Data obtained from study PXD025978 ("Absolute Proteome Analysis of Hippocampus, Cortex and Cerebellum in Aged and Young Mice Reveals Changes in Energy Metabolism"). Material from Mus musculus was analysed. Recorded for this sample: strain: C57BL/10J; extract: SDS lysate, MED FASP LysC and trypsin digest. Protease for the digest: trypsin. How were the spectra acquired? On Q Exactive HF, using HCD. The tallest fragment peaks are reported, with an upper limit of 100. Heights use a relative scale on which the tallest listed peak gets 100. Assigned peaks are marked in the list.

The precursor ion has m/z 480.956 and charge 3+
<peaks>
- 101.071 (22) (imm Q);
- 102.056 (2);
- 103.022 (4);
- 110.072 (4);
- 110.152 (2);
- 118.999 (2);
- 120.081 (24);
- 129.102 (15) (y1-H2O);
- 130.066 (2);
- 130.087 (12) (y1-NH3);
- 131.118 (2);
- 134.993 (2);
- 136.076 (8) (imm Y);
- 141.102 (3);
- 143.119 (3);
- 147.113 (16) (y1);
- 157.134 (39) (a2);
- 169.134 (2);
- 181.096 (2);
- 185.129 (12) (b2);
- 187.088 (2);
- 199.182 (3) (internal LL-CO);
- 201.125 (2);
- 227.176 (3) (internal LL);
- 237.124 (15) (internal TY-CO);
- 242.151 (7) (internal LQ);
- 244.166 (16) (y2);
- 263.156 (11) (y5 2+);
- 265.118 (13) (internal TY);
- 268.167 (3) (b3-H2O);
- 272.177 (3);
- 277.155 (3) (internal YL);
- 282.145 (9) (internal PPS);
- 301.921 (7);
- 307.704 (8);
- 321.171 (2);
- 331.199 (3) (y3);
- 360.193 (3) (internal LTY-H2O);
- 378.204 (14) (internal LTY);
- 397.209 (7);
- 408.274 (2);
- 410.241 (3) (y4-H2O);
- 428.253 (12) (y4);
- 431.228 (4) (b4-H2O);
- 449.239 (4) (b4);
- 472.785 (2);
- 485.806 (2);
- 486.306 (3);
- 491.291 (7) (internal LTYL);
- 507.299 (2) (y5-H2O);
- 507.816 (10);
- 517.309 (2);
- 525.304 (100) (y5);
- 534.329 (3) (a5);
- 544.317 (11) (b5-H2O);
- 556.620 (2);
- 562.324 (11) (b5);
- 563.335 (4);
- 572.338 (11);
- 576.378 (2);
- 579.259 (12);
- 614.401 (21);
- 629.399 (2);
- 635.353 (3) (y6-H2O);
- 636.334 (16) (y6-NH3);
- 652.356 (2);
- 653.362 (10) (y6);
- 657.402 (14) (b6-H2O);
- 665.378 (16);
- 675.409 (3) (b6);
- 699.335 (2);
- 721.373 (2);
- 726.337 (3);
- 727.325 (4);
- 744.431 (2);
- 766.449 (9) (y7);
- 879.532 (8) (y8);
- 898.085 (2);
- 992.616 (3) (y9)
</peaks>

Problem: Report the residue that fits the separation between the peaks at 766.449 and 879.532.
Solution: That is a gap of 113.083, so it matches leucine or isoleucine (L/I) (residue mass 113.084).

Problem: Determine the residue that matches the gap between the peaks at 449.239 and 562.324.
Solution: The two peaks differ by 113.085; this matches leucine or isoleucine (L/I), residue mass 113.084.

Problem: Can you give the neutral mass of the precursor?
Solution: The m/z less the proton mass (1.00728), all multiplied by 3, is 1439.846 Da.

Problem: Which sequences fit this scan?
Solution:
- ALTYLLLQPPSPK - confident

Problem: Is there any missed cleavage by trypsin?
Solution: No.

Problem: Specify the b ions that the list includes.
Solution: b2, b4, b5 and b6.